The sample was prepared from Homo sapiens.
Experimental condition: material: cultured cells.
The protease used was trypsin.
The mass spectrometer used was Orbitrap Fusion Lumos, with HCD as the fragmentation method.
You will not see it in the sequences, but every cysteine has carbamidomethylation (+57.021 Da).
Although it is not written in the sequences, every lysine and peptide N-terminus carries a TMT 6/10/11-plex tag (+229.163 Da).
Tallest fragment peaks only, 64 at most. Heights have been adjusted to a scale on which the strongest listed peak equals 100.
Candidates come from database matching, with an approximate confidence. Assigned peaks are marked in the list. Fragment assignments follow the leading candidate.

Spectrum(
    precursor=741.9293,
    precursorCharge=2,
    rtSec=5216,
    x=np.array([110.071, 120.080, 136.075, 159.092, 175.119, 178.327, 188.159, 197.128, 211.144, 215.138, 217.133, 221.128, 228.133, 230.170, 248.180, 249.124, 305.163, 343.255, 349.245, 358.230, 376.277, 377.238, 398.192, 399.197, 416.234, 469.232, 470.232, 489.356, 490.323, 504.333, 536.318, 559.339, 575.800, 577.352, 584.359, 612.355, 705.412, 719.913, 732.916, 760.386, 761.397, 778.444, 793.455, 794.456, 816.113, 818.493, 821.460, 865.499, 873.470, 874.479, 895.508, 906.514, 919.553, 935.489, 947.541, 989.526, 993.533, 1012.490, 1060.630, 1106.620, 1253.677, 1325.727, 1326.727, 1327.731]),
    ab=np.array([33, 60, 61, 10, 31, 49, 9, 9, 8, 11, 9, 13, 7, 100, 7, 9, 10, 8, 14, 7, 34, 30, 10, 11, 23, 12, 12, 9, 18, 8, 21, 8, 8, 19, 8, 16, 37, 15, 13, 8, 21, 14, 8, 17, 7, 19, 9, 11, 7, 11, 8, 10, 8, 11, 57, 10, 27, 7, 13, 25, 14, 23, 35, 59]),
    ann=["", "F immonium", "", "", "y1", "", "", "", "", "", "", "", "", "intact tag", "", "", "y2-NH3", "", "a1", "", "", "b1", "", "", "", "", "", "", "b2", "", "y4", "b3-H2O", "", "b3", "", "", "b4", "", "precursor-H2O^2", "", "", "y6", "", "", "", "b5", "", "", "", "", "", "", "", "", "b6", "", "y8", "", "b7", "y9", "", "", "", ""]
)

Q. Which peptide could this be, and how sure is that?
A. FLSQLEITFR (confidence 0.99)